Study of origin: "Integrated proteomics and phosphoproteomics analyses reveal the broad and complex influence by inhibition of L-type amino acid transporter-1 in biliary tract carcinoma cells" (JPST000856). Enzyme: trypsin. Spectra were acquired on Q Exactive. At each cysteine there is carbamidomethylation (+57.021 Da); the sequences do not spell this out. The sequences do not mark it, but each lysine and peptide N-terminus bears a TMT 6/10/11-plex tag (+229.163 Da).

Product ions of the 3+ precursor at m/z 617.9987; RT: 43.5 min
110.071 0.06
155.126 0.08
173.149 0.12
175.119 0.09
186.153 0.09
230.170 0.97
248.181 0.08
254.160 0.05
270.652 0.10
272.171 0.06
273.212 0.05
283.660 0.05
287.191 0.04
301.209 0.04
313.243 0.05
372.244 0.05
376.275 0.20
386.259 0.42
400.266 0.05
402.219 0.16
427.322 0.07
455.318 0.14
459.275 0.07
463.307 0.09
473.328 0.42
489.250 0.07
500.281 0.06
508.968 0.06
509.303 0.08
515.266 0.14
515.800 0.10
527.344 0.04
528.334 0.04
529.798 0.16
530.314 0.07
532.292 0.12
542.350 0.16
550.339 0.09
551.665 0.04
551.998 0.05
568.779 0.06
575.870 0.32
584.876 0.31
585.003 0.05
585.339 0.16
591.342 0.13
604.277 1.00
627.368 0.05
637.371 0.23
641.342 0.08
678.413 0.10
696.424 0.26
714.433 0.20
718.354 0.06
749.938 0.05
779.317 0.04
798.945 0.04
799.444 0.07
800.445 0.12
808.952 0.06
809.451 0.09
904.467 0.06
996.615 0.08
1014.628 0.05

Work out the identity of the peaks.
| m/z | ion |
|---|---|
| 376.275 | y1 +K |
| 473.328 | y2 +P |
| 287.191 | b1 +G |
| 402.219 | b2 +D |
| 489.250 | b3 +S |
| 604.277 | b4 +D |
| 529.798 | b6++ +PK |
| 455.318 | y2-H2O |
| 542.350 | y3-H3PO4 |
| 696.424 | y5-H3PO4 |
| 527.344 | y6-H3PO4++ |
| 575.870 | y7-H3PO4++ |
| 641.342 | b9-H3PO4++ |
| 585.339 | precursor-H3PO4+++ |
| 230.170 | intact tag |

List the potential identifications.
GDSDPKPGS[Phospho]PK, high, 99%

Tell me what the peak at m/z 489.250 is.
The annotation at m/z 489.250 is b3, which stands for the first 3 residues (GDS), charge 1+.

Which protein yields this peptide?
PHD finger protein 20 (PHF20, Q9BVI0), residues 894 to 904.

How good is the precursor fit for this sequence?
m/z calculated: 617.9989. Resulting error: -0.3 ppm.

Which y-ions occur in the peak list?
y1 and y2.